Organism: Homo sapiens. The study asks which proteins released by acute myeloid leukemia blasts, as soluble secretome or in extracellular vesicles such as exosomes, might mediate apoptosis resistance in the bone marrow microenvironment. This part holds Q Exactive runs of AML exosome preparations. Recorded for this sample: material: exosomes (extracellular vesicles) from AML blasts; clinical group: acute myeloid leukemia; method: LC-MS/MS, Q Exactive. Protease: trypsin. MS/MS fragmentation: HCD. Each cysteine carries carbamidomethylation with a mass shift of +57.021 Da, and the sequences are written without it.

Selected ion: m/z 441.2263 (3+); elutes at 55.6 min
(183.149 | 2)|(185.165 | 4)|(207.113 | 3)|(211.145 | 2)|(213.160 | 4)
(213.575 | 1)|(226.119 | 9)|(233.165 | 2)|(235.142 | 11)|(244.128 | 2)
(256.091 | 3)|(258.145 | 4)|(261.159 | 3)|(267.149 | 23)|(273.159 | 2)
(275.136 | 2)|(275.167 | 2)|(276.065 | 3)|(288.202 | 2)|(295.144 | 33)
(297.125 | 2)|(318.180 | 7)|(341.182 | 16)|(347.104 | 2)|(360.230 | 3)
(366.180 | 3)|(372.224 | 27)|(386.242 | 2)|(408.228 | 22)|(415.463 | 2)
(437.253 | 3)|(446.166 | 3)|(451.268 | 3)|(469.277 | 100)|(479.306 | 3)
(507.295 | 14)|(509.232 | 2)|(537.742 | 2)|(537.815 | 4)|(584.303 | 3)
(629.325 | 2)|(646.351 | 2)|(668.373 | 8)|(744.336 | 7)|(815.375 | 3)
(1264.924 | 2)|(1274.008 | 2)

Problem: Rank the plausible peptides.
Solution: FFIVACDPPQK
Posterior probability: 99%
Not ruled out: n/a

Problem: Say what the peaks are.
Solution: 372.22 (y3), 469.28 (y4), 235.14 (y4 2+), 584.30 (y5), 744.34 (y6), 815.38 (y7), 295.14 (b2), 408.23 (b3), 507.30 (b4), 258.15 (y2-NH3), 451.27 (y4-H2O), 267.15 (a2), 185.17 (internal IV-CO), 213.16 (internal IV), 226.12 (internal PQ), 233.17 (internal FI-CO), 261.16 (internal FI), 276.07 (internal CD), 347.10 (internal ACD), 360.23 (internal FIV)

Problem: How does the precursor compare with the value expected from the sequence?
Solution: The deviation from the calculated m/z of 441.2252 is +2.6 ppm.

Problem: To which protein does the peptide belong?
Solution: Ribonuclease K6 (RNASE6, Q93091), residues 124 to 134.

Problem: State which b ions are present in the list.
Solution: b2, b3 and b4.

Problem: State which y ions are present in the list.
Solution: y3, y4, y5, y6 and y7.